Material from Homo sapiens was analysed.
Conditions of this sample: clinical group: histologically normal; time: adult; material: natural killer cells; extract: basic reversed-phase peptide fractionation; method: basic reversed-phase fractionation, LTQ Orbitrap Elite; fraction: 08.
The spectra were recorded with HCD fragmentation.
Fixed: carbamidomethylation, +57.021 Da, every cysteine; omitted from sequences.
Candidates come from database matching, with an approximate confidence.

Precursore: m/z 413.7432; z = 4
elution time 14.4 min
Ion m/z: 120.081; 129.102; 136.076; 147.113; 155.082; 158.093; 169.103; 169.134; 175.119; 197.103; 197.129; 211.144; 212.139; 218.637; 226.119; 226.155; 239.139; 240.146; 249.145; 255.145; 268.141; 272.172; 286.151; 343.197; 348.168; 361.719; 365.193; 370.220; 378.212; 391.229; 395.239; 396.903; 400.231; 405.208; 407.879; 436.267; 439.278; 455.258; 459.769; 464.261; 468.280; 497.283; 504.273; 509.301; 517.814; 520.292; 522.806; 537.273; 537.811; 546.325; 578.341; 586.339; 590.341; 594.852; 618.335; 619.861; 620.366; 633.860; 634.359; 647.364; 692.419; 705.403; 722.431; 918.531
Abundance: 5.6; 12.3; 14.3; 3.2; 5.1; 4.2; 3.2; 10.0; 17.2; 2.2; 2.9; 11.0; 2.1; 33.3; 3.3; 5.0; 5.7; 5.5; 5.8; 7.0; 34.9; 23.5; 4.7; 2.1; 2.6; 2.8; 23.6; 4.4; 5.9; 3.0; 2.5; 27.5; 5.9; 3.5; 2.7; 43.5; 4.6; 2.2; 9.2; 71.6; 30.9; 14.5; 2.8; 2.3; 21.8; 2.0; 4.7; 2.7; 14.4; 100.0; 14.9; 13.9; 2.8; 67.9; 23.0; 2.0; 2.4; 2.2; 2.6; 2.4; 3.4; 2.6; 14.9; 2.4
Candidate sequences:
* (-17.03)-QRPVPGVGRPKPQPR | 99%
Modifications: cyclisation to pyroglutamate on the N-terminus | Mass error: +0.4 ppm | Matched intensity: 82% | Bond coverage: 12 of 14 | Protein: Unconventional myosin-If (MYO1F, O00160) | Residues: 1026-1040 | Precursor neutral mass: 1650.944 Da | Order taken from the database: Q1-R2, G8-R9
Peak annotations: 155.082 = int(PG), 158.093 = y(1)-17, 169.134 = int(PV-28), 175.119 = y(1), 197.129 = int(PV), 226.119 = int(PQ), 226.155 = int(PK), 240.146 = a(2), 249.145 = y(4)^2, 255.145 = y(2)-17, 268.141 = b(2), 272.172 = y(2), 343.197 = b(10)^3, 348.168 = b(3)-17, 361.719 = y(6)^2, 365.193 = b(3), 370.220 = int(GVGR), 396.903 = y(11)^3, 400.231 = y(3), 436.267 = a(4), 439.278 = int(GRPK), 459.769 = y(8)-17^2, 464.261 = b(4), 468.280 = y(8)^2, 497.283 = y(4), 509.301 = y(9)-17^2, 517.814 = y(9)^2, 537.811 = y(10)-17^2, 546.325 = y(10)^2, 578.341 = b(11)^2, 586.339 = y(11)-17^2, 590.341 = a(6), 594.852 = y(11)^2, 618.335 = b(6), 705.403 = y(6)-17, 722.431 = y(6), 918.531 = y(8)-17